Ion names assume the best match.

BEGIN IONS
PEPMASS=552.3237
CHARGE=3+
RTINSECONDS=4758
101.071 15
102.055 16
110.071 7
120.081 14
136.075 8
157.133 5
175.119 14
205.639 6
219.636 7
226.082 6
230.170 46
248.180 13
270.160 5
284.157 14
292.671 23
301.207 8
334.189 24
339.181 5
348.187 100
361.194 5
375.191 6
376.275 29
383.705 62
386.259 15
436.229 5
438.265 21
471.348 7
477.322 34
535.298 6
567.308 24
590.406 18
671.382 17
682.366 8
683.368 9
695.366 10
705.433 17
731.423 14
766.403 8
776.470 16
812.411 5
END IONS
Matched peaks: 376.275 = y1 +K(+229.16); 477.322 = y2 +T; 590.406 = y3 +L; 705.433 = y4 +D; 776.470 = y5 +A; 301.207 = b1 +(+229.16)-A; 438.265 = b2 +H; 219.636 = b2^2+; 567.308 = b3 +E; 284.157 = b3^2+; 695.366 = b4 +Q; 348.187 = b4^2+; 766.403 = b5 +A; 383.705 = b5^2+; 339.181 = b4-H2O^2+; 375.191 = b5-NH3^2+; 101.071 = Imm-Q; 102.055 = Imm-E; 110.071 = Imm-H; 230.170 = tag ion
Call: (+229.16)-AHEQALADLTK(+229.16) (high)
Molecular formula: C67[13C]8H125N17[15N]2O22
Mass error: +2.2 ppm
Measured neutral mass: 1653.949 Da

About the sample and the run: The sample derives from Mus musculus. Sample conditions: material: primary lung fibroblasts; tmt channels: control, hypoosmotic, hyperosmotic, low temperature, high temperature (duplicates) mixed in one run. The enzyme used for digestion was trypsin. Precursors were fragmented using HCD; instrument: Q Exactive.